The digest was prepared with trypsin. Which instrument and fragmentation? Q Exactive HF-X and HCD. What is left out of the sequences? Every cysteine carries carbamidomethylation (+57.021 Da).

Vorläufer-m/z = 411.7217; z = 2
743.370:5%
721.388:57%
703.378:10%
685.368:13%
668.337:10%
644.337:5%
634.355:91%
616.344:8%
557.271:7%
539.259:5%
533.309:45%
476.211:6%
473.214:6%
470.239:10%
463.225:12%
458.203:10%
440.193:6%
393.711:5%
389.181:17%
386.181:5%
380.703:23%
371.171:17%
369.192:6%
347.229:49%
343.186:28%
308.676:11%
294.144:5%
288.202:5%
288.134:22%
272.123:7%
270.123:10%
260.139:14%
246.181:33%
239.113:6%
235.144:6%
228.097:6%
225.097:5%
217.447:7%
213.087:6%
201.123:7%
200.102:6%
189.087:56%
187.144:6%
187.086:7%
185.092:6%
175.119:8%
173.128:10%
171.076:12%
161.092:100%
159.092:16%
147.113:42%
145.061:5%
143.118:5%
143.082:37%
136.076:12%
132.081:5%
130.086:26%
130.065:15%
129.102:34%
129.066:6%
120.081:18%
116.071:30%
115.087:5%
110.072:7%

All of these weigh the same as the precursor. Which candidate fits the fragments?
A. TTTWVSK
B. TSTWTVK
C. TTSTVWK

B, namely TSTWTVK. Looking at matched b and y ions, we get 2 for A, 8 for B and 3 for C.

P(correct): 99%
Labelled peaks:
y1-H2O	129.102
y1-NH3	130.086
y1	147.113
imm W	159.092
a2	161.092
b2-H2O	171.076
internal-TV-CO	173.128
b2	189.087
internal-TV	201.123
y2	246.181
internal-TW-CO	260.139
internal-TW-H2O	270.123
b3-H2O	272.123
internal-TW	288.134
y5-H2O²⁺	308.676
y3	347.229
internal-TWT-H2O	371.171
internal-TWT	389.181
b4-H2O	458.203
b4	476.211
y4	533.309
y5-H2O	616.344
y5	634.355
y6-H2O	703.378
y6	721.388